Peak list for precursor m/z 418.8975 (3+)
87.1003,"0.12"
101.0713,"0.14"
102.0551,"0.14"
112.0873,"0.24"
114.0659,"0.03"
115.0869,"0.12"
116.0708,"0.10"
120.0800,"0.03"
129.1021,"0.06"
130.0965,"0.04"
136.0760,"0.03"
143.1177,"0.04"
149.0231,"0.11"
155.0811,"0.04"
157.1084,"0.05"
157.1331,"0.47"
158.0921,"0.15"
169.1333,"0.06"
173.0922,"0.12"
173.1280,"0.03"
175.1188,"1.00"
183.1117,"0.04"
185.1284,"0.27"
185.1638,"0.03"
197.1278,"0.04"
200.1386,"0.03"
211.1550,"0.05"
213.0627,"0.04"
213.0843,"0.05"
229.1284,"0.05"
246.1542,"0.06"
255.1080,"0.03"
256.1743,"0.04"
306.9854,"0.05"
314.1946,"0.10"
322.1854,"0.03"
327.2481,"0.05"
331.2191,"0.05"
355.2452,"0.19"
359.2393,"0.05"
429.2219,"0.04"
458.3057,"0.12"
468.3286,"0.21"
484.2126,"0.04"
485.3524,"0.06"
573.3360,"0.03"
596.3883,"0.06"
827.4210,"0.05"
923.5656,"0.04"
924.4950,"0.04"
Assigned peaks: 175.1188 y1 | 246.1542 y2 | 359.2393 y3 | 458.3057 y4 | 573.3360 y5 | 185.1284 b2 | 157.1084 y1-18 | 158.0921 y1-17 | 229.1284 y2-17 | 924.4950 y8-17 | 157.1331 a2 | 484.2126 internal PDRD | 102.0551 imm(E) | 112.0873 imm(R-17)
Potential peptides:
  LAEPDRDVLAR - 99%
Modified residues: none; Precursor error: -1.7 ppm; Matched intensity: 54%; Bond coverage: 6 of 10; Neutral mass: 1253.671 Da; Order taken from the database: L1-A2, E3-R6

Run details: Derived from Microbacterium sp. LEw-1055. Experimental condition: strain: Viu22. Protein cleavage by trypsin. Data acquired on Q Exactive HF.